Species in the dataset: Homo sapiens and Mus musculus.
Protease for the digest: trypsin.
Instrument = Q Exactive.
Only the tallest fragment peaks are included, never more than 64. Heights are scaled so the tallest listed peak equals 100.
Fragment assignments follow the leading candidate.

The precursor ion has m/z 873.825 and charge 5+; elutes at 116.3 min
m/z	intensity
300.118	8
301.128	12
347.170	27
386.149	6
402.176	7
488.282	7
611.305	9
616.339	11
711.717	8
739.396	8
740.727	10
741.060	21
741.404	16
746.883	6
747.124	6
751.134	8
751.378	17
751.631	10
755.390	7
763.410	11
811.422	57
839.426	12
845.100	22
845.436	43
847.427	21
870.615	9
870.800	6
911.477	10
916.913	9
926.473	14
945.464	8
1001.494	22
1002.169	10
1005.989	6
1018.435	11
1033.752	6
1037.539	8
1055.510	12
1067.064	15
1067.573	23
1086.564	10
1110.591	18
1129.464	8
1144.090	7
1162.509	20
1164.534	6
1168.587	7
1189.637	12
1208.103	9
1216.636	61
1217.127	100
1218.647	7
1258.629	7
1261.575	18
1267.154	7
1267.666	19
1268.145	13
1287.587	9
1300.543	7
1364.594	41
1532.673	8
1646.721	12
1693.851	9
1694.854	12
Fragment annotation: 488.282 (y4), 616.339 (y5 +Q), 763.410 (y6 +F), 926.473 (y7 +Y), 1055.510 (y8 +E), 755.390 (y13 2+), 1693.851 (y15 +PS), 847.427 (y15 2+), 911.477 (y16 2+ +K), 1067.064 (y19 2+ +PTI), 711.717 (y19 3+), 1110.591 (y20 2+ +S), 740.727 (y20 3+), 1216.636 (y22 2+ +PD), 811.422 (y22 3+), 1267.154 (y23 2+ +T), 845.100 (y23 3+), 347.170 (b3 +AFQ), 1162.509 (b10), 1261.575 (b11 +V), 1364.594 (b12 +C), 1532.673 (b14 +PA), 1646.721 (b15 +N), 916.913 (b16 2+ +W), 746.883 (y13-NH3 2+), 1208.103 (y22-NH3 2+), 1258.629 (y23-NH3 2+), 300.118 (PDS internal), 301.128 (NW internal), 386.149 (CPAN internal), 402.176 (NWT internal), 611.305 (PDSPTI internal), 741.060 (y20 3+ M+1), 845.436 (y23 3+ M+1), 1067.573 (y19 2+ M+1), 1217.127 (y22 2+ M+1), 1267.666 (y23 2+ M+1), 1694.854 (y15 M+1)
Proposed peptide: AFQYVETHGEVCPANWTPDSPTIKPSPAASKEYFQKVNQ
Certainty: 90%
Mods: none | Molecular formula: C197H290N50O61S | Matched intensity: 74% | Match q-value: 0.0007 | Protein: Thioredoxin-dependent peroxide reductase, mitochondrial (PRDX3, P30048) | Protein's organism: Homo sapiens | Measured neutral mass: 4364.089 Da